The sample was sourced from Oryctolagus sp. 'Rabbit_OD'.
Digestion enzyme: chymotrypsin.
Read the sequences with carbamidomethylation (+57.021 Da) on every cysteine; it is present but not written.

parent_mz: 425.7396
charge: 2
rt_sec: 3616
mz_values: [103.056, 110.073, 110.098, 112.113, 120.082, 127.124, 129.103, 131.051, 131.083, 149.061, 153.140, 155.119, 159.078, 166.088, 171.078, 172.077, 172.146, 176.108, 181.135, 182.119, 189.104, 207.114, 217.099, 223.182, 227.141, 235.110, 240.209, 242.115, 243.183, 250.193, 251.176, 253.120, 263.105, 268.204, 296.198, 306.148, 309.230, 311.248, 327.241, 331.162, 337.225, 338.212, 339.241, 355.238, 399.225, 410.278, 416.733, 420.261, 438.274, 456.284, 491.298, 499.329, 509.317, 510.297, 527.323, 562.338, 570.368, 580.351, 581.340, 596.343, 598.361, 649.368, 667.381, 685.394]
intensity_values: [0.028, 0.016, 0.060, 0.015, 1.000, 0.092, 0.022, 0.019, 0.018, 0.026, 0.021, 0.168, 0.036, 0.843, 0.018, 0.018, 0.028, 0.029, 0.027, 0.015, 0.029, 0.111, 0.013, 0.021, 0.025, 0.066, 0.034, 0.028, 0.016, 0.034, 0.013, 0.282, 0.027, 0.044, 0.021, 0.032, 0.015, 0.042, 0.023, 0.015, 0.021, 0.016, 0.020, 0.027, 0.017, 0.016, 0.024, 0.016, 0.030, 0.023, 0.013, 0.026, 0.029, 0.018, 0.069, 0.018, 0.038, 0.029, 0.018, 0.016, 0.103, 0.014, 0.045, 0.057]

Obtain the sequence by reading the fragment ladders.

A precursor at m/z 425.7396 with charge 2+ means a neutral mass of 849.465 Da.

b series read N-terminus first; origin at a proton (1.007):
b1 155.119: +154.112 = K with the terminal +26.02
b2 268.204: +113.085 = L/I
b3 355.238: +87.034 = S
b4 456.284: +101.046 = T
b5 527.323: +71.039 = A
b6 598.361: +71.038 = A
b7 685.394: +87.033 = S
Gap between the last b ion and the whole peptide (MH+, less water): 147.07 = F

For the matched peptide, [+26.0157]-KLSTAASF, the calculated mass is 849.460 Da. The steps do not tell L from I, so the letters chosen there are not shown by the ladders.

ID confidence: strong, 90%
Matched peaks: 166.088 (y1), 253.120 (y2), 155.119 (b1), 268.204 (b2), 355.238 (b3), 456.284 (b4), 527.323 (b5), 598.361 (b6), 685.394 (b7), 235.110 (y2-H2O), 306.148 (y3-H2O), 250.193 (b2-H2O), 251.176 (b2-NH3), 337.225 (b3-H2O), 338.212 (b3-NH3), 438.274 (b4-H2O), 509.317 (b5-H2O), 510.297 (b5-NH3), 580.351 (b6-H2O), 581.340 (b6-NH3), 667.381 (b7-H2O), 127.124 (a1), 240.209 (a2), 327.241 (a3), 499.329 (a5), 570.368 (a6), 416.733 (prec-H2O 2+), 131.083 (internal AS-CO), 159.078 (internal AS), 331.162 (internal STAA), 120.082 (F immonium)